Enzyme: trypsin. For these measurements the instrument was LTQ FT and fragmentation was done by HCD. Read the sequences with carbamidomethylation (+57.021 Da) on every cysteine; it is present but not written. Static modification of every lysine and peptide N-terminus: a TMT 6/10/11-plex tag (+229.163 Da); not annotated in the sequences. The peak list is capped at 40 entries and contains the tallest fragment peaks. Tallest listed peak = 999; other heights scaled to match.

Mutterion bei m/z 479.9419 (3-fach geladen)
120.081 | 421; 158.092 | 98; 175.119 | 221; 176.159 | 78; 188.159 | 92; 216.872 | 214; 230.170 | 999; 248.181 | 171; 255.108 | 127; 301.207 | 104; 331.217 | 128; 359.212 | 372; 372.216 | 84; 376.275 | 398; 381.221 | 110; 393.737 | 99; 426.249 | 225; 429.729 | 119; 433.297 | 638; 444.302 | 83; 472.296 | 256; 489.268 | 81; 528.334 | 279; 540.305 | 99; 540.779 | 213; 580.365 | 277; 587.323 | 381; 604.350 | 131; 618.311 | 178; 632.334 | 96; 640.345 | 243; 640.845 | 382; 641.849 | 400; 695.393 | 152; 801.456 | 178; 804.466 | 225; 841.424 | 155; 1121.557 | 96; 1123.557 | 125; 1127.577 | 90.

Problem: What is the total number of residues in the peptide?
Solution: Number of residues: 8.

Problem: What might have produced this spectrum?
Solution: EIDRDFGK (firm, 99%)

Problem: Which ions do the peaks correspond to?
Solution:
mz,ion
230.170,tag ion
433.297,y2
120.081,immonium F
376.275,y1
587.323,b3
359.212,b1
580.365,y3
472.296,b2
426.249,y5^2+
841.424,b5-17
695.393,y4
331.217,a1
429.729,b5^2+
540.305,y7^2+
372.216,b4^2+
444.302,a2

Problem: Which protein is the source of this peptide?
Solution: Ribosomal protein L3 (RPL3, A0A0H4PMN8), residues 138 to 145.